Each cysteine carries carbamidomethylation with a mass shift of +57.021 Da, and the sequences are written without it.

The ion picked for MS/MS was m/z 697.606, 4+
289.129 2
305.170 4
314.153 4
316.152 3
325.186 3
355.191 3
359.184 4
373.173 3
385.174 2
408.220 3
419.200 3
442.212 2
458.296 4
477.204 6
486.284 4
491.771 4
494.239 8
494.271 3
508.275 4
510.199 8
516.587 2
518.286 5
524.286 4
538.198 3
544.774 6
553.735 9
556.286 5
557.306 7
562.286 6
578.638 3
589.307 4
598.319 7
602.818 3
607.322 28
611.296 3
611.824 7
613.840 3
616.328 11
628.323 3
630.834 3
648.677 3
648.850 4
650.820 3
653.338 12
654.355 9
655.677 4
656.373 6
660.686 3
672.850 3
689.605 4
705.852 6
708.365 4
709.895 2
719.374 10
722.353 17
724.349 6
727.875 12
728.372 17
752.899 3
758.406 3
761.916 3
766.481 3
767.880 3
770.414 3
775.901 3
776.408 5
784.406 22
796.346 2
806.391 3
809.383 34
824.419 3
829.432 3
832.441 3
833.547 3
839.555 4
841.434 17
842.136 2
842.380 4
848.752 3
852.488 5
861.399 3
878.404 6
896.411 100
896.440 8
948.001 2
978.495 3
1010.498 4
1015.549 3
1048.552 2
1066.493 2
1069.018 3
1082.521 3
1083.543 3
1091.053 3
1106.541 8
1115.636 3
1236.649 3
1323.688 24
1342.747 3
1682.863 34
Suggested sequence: LSTALKEEHNVTMLNPLSSDLSTMR
Assignment confidence: confident, 99%
Runners-up: nothing close
Molecular formula: C117H199N33O41S2 | Theoretical neutral mass: 2786.3943 Da | Share of listed intensity explained: 57% | Bonds covered: 13 of 24 | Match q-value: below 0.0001 | Protein match: Phenylalanine--tRNA ligase beta subunit (pheT, A0A1M5SIL1) | Protein positions: 537-561 | Species: Flavobacterium johnsoniae | Observed mass: 2786.395 Da | Residues the ladder does not order: L1-T3, A4-L5, K6-N10, P16-L17, S22-R25
Labelled peaks: y2-NH3 289.129; internal SDL 316.152; internal LNP 325.186; b4-H2O 355.191; b11³⁺ 408.220; a5 458.296; y4-NH3 477.204; b5 486.284; y4 494.239; y10-H2O²⁺ 544.774; b10²⁺ 562.286; y5-H2O 589.307; b11-H2O²⁺ 602.818; y5 607.322; b11²⁺ 611.824; b12-H2O²⁺ 653.338; y6 722.353; y13-NH3²⁺ 724.349; b13²⁺ 727.875; b13²⁺ M+1 728.372; b14-NH3²⁺ 775.901; b14-NH3²⁺ M+1 776.408; b14²⁺ 784.406; y7 809.383; y15-NH3²⁺ 824.419; y22³⁺ 829.432; b15-H2O²⁺ 832.441; b15²⁺ 841.434; y8-H2O 878.404; y8 896.411; b20-NH3²⁺ 1082.521; b20²⁺ 1091.053; y10 1106.541; b12 1323.688

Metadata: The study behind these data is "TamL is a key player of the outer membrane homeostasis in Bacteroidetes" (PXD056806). Origin (species): Flavobacterium johnsoniae. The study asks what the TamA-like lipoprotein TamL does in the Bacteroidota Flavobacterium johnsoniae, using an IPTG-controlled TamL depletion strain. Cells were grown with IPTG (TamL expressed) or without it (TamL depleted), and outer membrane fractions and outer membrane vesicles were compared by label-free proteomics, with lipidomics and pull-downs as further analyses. Experimental condition: medium: CYE medium. Digestion protease: trypsin. The data come from timsTOF Pro.